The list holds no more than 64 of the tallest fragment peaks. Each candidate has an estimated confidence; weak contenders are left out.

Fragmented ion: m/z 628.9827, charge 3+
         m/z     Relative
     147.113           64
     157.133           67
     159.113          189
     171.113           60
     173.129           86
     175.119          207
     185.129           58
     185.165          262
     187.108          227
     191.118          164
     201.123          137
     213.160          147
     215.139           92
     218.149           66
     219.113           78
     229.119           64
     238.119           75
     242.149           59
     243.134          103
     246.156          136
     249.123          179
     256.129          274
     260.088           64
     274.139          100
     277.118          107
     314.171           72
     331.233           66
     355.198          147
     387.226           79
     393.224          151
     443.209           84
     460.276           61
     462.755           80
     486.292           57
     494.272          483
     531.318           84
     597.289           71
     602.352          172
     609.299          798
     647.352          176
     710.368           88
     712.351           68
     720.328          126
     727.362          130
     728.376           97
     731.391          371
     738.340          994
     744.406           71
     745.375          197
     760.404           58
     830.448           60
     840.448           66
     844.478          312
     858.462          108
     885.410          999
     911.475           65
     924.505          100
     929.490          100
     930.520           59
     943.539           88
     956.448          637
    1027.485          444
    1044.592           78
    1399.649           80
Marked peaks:
y1+ +R 175.119
y2+ +A 246.156
y3+ +F 393.224
y4+ +T 494.272
y5+ +D 609.299
y6+ +E 738.340
y7+ +F 885.410
y7++ 443.209
y8+ +A 956.448
y9+ +A 1027.485
y13+ 1399.649
b2+ +VS 187.108
b3+ +S 274.139
b5+ +VI 486.292
b8+ +SDG 745.375
b9+ +L 858.462
b10+ +A 929.490
y6-H2O+ 720.328
b3-H2O+ 256.129
b4-H2O+ 355.198
b8-H2O+ 727.362
b9-H2O+ 840.448
b10-H2O+ 911.475
a2+ 159.113
LA-CO internal 157.133
GL internal 171.113
IS-CO internal 173.129
LA internal 185.129
VI-CO internal 185.165
AF-CO internal 191.118
IS internal 201.123
VI internal 213.160
AF internal 219.113
GLA internal 242.149
TF internal 249.123
SDG internal 260.088
FE internal 277.118
SSVI internal 387.226
Likeliest peptide: VSSVISDGLAAFEDTFAR
How sure: 99%
Mods: none | Formula: C83H129N21O29 | Bonds covered: 13 of 17 | Neutral mass: 1883.926 Da

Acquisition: Biological source: Methylocystis hydrogenophila. Experimental condition: strain: SC2; material: cells. Proteolysis: trypsin. Instrument used: Q Exactive.